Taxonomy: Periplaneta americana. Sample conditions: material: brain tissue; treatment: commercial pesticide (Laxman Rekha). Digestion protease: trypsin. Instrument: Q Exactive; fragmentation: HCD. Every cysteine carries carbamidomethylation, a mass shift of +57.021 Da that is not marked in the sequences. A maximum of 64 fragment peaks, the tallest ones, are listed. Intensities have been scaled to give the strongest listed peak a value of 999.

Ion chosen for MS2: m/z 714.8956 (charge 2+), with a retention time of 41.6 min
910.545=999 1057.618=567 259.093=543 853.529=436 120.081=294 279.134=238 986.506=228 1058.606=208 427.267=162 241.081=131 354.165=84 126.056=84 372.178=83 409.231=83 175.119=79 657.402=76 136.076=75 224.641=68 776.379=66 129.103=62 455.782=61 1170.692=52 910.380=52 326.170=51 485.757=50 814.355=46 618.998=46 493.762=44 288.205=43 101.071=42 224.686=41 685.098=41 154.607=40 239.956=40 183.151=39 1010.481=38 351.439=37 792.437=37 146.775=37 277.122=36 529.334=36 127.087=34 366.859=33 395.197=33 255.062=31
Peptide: EEIFGPVQQILR 0.99
Theoretical neutral mass: 1427.7773 Da | Mass error: -0.4 ppm | Explained intensity: 66% | Source protein: Putative Per a allergen (A0A2P0XIF5) | Protein positions: 411-422 | Species: Periplaneta americana | Precursor neutral mass: 1427.777 Da | Order taken from the database: P6-V7, Q8-I10
Identified fragments:
| m/z | ion |
|---|---|
| 101.071 | imm(Q) |
| 120.081 | imm(F) |
| 175.119 | y(1) |
| 241.081 | b(2)-18 |
| 259.093 | b(2) |
| 288.205 | y(2) |
| 354.165 | b(3)-18 |
| 372.178 | b(3) |
| 427.267 | y(7)^2+ |
| 455.782 | y(8)^2+ |
| 657.402 | y(5) |
| 853.529 | y(7) |
| 910.545 | y(8) |
| 1010.481 | b(9)-18 |
| 1057.618 | y(9) |
| 1170.692 | y(10) |